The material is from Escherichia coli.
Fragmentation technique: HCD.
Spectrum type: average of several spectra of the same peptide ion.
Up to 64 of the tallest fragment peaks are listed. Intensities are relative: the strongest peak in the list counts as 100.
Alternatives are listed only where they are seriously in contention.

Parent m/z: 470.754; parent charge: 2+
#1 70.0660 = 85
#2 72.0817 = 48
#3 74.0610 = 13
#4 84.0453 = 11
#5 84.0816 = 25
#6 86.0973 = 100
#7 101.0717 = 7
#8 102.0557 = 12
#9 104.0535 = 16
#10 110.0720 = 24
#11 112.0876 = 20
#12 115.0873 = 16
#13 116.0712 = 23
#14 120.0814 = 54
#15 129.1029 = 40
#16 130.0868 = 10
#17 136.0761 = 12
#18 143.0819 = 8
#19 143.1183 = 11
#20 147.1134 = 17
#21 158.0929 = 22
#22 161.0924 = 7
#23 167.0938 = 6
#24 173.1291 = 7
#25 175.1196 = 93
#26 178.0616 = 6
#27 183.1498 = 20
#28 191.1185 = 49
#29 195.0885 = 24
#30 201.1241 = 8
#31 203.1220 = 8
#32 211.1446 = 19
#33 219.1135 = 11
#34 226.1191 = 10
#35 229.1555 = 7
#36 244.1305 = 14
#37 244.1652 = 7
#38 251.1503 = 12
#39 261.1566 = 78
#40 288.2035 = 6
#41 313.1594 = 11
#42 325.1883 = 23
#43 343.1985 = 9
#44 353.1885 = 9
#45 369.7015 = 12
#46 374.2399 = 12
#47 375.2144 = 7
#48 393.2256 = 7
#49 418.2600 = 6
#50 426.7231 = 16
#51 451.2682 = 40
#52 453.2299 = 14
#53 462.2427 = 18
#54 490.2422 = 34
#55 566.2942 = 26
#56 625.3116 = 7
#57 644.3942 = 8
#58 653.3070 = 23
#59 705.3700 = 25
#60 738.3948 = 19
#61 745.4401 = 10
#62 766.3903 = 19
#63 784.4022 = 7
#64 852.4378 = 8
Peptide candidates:
1. AFRDYLR (firm)
Elemental formula: C43H65N13O11; Calculated mass: 939.4926 Da; Backbone bonds with an ion: 5 of 6; Protein's organism: Escherichia coli
Matched peaks:
175.12 y1
288.20 y2
451.27 y3
566.29 y4
219.11 b2
375.21 b3
490.24 b4
653.31 b5
766.39 b6
158.09 y1-NH3
705.37 y5-NH3
353.19 y5-NH3 2+
852.44 y6-NH3
426.72 y6-NH3 2+
191.12 a2
625.31 a5
738.39 a6
462.24 precursor-NH3 2+
86.10 imm L/I
112.09 imm R-NH3
120.08 imm F
136.08 imm Y